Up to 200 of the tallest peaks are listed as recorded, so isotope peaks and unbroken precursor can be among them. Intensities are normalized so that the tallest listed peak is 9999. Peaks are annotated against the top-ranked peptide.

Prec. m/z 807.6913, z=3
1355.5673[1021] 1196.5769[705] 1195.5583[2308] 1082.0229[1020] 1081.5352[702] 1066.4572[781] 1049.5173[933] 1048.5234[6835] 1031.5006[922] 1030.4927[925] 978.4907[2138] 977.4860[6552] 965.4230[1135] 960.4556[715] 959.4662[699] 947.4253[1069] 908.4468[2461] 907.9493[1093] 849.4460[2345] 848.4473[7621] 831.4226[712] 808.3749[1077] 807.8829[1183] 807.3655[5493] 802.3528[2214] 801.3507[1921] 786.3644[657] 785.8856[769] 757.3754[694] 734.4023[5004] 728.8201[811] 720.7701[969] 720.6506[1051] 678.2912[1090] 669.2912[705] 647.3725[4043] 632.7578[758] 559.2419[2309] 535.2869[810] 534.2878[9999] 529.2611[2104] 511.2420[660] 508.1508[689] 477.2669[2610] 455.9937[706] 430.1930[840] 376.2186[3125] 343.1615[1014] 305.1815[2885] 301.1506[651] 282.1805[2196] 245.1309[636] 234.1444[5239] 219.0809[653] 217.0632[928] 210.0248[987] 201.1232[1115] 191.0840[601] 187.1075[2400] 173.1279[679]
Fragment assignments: 234.1444 y2, 305.1815 y3, 376.2186 y4, 477.2669 y5, 534.2878 y6, 647.3725 y7, 734.4023 y8, 848.4473 y9, 977.4860 y10, 1048.5234 y11, 1195.5583 y12, 678.2912 y13++, 728.8201 y14++, 187.1075 b2, 529.2611 b5, 802.3528 b8, 965.4230 b9, 1066.4572 b10, 831.4226 y9-NH3, 959.4662 y10-H2O, 960.4556 y10-NH3, 669.2912 y13-H2O++, 801.3507 y15-H2O++, 282.1805 b3-H2O, 173.1279 int SI-CO, 191.0840 int M(ox)A-CO, 201.1232 int SI, 219.0809 int M(ox)A, 301.1506 int GTAA, 343.1615 int IND, 430.1930 int SIND, 508.1508 int C(cam)M(ox)AE, 535.2869 y6 iso1, 849.4460 y9 iso1, 978.4907 y10 iso1
Suggested sequence: VSINDSGEYTC(cam)M(ox)AENSIGTAASK [confident]
Mods: carbamidomethylation on C11 and oxidation on M12; Calculated mass: 2420.0472 Da; Error: +2.0 ppm; Share of listed intensity explained: 74%; Bond coverage: 16 of 22; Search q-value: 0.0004; Source protein: Titin (Ttn, A2ASS6); Protein positions: 7029-7051; Species: Mus musculus; Observed mass: 2420.052 Da; Residues whose order the peaks leave open: V1-S2, I3-D5, S6-E8, S22-K23

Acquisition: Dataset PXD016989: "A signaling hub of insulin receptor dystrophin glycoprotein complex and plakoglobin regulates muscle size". The sample is from Mus musculus. Sample conditions: extract: anion exchange (Resource Q) protein complex fraction, SDS-PAGE lane in-gel digest. The protease here was trypsin. MS instrument: Q Exactive | fragmentation: HCD.